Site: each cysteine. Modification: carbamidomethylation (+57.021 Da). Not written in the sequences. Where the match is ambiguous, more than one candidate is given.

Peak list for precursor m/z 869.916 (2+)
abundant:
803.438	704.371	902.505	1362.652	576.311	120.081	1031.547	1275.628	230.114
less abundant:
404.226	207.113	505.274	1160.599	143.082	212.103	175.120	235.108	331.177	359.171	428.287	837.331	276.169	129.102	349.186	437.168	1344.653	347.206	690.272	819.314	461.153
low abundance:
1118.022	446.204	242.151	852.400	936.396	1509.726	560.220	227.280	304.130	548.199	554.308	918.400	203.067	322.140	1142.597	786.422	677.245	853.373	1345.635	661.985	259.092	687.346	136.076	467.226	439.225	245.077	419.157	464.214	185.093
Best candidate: AASFSDEEVVQATGATR
Certainty: very high
Modifications: none
Molecular formula: C72H115N21O29
Monoisotopic mass: 1737.8170 Da
Cleavages seen: 15 of 16
Species: Myxococcus xanthus
Observed mass: 1737.817 Da
Peak labels: 120.081 imm(F); 143.082 b2; 175.120 y1; 203.067 SD internal; 207.113 SF-CO internal; 212.103 b3-H2O; 230.114 b3; 235.108 SF internal; 245.077 DE internal; 259.092 EE internal; 276.169 y2; 304.130 SFS-H2O internal; 322.140 SFS internal; 347.206 y3; 359.171 b4-H2O; 404.226 y4; 437.168 SFSD internal; 446.204 b5-H2O; 461.153 SDEE internal; 464.214 b5; 505.274 y5; 576.311 y6; 687.346 y7-NH3; 690.272 b7-H2O; 704.371 y7; 803.438 y8; 819.314 b8-H2O; 837.331 b8; 902.505 y9; 936.396 b9; 1031.547 y10; 1160.599 y11; 1275.628 y12; 1344.653 y13-H2O; 1345.635 y13-NH3; 1362.652 y13; 1509.726 y14

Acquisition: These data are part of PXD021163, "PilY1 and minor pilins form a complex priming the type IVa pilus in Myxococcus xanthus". The analysed material came from Myxococcus xanthus DK 1622. Recorded for this sample: strain: DK1622 derivative. Cleaved with trypsin. Instrument of acquisition: Q Exactive.